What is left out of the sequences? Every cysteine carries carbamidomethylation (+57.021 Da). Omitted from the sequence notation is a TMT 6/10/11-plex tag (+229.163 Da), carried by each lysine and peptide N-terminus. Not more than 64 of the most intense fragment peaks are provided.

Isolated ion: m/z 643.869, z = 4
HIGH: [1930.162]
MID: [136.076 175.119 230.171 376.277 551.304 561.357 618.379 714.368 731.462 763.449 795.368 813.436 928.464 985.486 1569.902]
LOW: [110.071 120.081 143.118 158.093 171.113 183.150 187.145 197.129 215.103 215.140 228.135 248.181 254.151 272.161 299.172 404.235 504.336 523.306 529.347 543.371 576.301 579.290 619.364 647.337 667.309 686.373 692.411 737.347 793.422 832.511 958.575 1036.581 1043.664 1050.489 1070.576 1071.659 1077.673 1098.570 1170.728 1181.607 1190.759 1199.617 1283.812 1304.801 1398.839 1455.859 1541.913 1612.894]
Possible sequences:
  AENGKLVIN(+0.98)GNPITIFQER (strong)
Monoisotopic mass: 2571.4426 Da
Intensity explained: 17%
Bond coverage: 10 of 18
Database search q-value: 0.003
Organism: Homo sapiens
Order taken from the database: A1-K5, P12-I13, T14-I15, F16-E18
Fragment annotation: y1 175.119 | y4 579.290 | y6 793.422 | b5 958.575 | b6 1071.659 | b7 1170.728 | b8 1283.812 | b9 1398.839 | b10 1455.859 | b11 1569.902 | y1-17 158.093 | a6 1043.664 | a11 1541.913 | imm. F 120.081 | whole tag 230.171

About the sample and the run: The specimen is from Homo sapiens. Sample conditions: strain: iPSC line with NKX2-1 GFP and SFTPC tdTomato reporters; material: iPSC-derived alveolar epithelial type 2 cells; genotype: doxycycline-inducible KRAS G12D in AAVS1; extract: whole proteome; tmt mix: doxycycline vs vehicle. The protein sample was treated with trypsin for digestion. MS used: Q Exactive HF-X. Multiply charged fragments may be listed at their singly charged m/z, since the data were charge-deconvoluted.